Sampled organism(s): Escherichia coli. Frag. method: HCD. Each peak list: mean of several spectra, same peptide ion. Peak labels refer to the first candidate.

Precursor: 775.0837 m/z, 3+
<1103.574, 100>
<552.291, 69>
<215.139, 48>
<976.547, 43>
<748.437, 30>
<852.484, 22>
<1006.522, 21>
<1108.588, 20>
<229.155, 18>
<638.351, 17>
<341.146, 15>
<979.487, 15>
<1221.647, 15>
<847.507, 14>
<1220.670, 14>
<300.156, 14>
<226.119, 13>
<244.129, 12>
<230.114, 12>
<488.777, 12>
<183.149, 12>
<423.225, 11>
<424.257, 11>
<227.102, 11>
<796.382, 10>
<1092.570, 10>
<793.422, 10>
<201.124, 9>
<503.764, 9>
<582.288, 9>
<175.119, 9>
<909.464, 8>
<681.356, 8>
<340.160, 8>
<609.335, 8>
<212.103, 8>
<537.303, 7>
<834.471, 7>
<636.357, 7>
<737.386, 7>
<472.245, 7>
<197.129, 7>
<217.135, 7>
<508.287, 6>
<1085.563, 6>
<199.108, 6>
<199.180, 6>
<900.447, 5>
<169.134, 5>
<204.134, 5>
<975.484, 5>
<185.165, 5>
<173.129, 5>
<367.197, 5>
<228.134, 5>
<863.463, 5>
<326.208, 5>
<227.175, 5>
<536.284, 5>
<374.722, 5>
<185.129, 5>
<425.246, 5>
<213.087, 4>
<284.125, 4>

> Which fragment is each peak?
y2 = 204.134; y3 = 367.197; y5 = 582.288; y6 = 681.356; y7 = 796.382; y8 = 909.464; y9 = 1006.522; y9 2+ = 503.764; y10 = 1103.574; y10 2+ = 552.291; y20 3+ = 737.386; b4 2+ = 212.103; b5 = 536.284; b7 = 748.437; b7 2+ = 374.722; b8 = 847.507; b8 2+ = 424.257; b9 = 976.547; b9 2+ = 488.777; b11 = 1220.670; y10-H2O = 1085.563; a5 = 508.287; internal-PPID = 423.225; internal-PIDV = 425.246

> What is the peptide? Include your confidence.
LHN(+0.98)GLVIVEMLPPIDVSQYGK
Estimated probability: 99%
Not ruled out: none close